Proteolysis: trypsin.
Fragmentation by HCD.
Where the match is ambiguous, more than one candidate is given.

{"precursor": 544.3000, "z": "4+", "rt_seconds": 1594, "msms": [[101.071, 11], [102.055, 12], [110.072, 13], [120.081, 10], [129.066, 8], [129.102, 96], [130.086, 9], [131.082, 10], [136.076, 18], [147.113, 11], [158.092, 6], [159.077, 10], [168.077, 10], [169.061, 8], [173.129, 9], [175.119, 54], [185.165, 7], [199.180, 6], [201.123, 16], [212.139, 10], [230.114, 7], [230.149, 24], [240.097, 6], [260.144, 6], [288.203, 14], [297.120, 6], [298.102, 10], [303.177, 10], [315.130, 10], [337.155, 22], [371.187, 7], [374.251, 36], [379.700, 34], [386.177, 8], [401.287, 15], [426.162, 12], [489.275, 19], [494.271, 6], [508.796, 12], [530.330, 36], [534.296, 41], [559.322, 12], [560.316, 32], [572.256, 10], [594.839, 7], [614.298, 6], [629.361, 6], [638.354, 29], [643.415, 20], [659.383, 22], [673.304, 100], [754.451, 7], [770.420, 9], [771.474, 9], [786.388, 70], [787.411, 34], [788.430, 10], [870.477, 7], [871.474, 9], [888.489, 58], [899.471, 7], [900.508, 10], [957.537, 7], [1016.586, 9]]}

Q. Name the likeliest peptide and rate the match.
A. TWRNDLISATKTQVADAKR
Estimated confidence: 0.99

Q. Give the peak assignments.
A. 175.12 y1, 374.25 y3, 489.28 y4, 560.32 y5, 659.38 y6, 888.49 y8, 1016.59 y9, 508.80 y9²⁺, 559.32 y10²⁺, 594.84 y11²⁺, 638.35 y12²⁺, 673.30 b5, 337.16 b5²⁺, 786.39 b6, 899.47 b7, 158.09 y1-NH3, 770.42 y7-NH3, 870.48 y8-H2O, 871.47 a7, 131.08 int. SA-CO, 159.08 int. SA, 173.13 int. IS-CO, 201.12 int. IS, 212.14 int. TK-H2O, 230.11 int. TQ, 230.15 int. TK, 386.18 int. RND, 572.26 int. WRND, 101.07 imm. Q

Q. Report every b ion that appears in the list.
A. b5, b6 and b7.

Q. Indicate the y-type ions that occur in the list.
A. y1, y3, y4, y5, y6, y8, y9, y10, y11 and y12.

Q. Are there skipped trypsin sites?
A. 3 missed, following R3, K11 and K18.

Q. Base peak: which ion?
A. m/z 673.304 is due to b5, that is, the first 5 residues (TWRND), charge 1+.